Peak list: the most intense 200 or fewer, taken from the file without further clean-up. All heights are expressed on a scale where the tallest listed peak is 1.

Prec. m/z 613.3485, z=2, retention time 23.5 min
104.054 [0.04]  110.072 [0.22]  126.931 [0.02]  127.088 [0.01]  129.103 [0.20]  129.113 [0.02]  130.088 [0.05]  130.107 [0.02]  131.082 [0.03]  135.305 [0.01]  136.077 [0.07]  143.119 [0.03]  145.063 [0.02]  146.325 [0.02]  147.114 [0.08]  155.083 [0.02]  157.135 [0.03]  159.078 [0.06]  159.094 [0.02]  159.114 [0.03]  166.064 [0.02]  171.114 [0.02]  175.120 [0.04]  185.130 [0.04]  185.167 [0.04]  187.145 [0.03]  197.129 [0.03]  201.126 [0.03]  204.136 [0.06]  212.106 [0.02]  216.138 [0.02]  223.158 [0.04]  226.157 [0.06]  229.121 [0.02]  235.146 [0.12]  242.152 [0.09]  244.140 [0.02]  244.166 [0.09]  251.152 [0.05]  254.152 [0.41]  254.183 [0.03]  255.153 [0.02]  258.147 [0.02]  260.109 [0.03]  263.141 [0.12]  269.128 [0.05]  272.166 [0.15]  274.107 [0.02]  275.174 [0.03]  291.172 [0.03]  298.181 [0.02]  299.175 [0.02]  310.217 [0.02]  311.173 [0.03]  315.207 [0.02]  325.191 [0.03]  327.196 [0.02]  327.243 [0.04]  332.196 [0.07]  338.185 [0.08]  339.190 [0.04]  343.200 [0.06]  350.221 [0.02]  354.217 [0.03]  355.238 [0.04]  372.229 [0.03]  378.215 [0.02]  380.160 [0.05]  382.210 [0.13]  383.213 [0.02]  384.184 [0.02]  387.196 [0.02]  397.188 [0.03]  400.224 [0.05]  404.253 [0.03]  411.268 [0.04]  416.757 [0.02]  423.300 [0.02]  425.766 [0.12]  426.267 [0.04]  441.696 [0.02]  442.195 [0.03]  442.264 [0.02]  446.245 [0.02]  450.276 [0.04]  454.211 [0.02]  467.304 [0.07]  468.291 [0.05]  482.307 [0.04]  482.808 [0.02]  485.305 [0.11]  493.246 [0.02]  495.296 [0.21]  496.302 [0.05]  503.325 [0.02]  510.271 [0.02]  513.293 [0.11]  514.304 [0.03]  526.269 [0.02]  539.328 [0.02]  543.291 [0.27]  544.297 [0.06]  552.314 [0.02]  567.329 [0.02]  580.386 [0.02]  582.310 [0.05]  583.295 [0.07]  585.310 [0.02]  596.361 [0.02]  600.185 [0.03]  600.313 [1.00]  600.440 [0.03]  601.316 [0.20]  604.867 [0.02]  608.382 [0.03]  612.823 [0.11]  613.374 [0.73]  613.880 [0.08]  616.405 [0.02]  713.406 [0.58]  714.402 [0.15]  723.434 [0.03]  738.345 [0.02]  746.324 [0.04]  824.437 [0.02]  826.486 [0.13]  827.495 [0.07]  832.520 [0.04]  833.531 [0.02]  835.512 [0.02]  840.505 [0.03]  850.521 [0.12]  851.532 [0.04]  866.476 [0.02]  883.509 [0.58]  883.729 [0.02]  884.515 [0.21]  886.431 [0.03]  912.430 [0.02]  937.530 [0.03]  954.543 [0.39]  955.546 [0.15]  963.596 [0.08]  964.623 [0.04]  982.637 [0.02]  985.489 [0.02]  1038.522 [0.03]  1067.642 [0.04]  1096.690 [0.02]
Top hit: GTIAGLIGPNGAGK, 90%
Modifications: none; Error: -0.2 ppm; Bonds covered: 12 of 13; Measured neutral mass: 1224.682 Da
Peak assignments: 600.313 y7; 883.509 y10; 713.406 y8; 254.152 b3-H2O; 954.543 y11; 543.291 y6; 495.296 b6-H2O; 884.515 y10 iso1; 129.103 y1-H2O; 601.316 y7 iso1; 272.166 b3; 955.546 y11 iso1; 382.210 b5-H2O; 826.486 y9; 244.166 a3; 242.152 internal IAG; 147.114 y1; 332.196 y4; 583.295 y7-NH3; 827.495 y9 iso1; 343.200 b4; 159.078 b2; 204.136 y2; 544.297 y6 iso1; 400.224 b5; 496.302 b6-H2O iso1; 130.088 y1-NH3; 269.128 internal GPN; 185.130 internal IA; 355.238 internal IAGL; 1067.642 y12; 397.188 internal PNGAG; 131.082 a2; 143.119 internal GL-CO; 608.382 b7-H2O; 157.135 internal IA-CO; 937.530 y11-NH3; 275.174 y3; 325.191 b4-H2O; 372.229 a5; 255.153 b3-H2O iso1; 315.207 a4; 442.264 y10++; 212.106 internal PN; 383.213 b5-H2O iso1; 526.269 y6-NH3; 155.083 internal GP; 866.476 y10-NH3; 171.114 internal GL; 446.245 y5; 130.107 y1-H2O iso1; 258.147 y3-NH3; 127.088 internal GP-CO

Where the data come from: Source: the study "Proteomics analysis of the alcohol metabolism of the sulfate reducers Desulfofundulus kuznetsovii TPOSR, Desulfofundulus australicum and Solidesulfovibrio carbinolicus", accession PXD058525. Experimental condition: material: cells; genotype: wild type; treatment: electron donor: ethanol; dose: 20 mM; medium: sulfate basal medium with cobalt and vitamin B12; time: mid-exponential phase. Enzymatic digestion was performed using trypsin. The peptide ions were fragmented by HCD; the mass spectrometer was Orbitrap Exploris 480.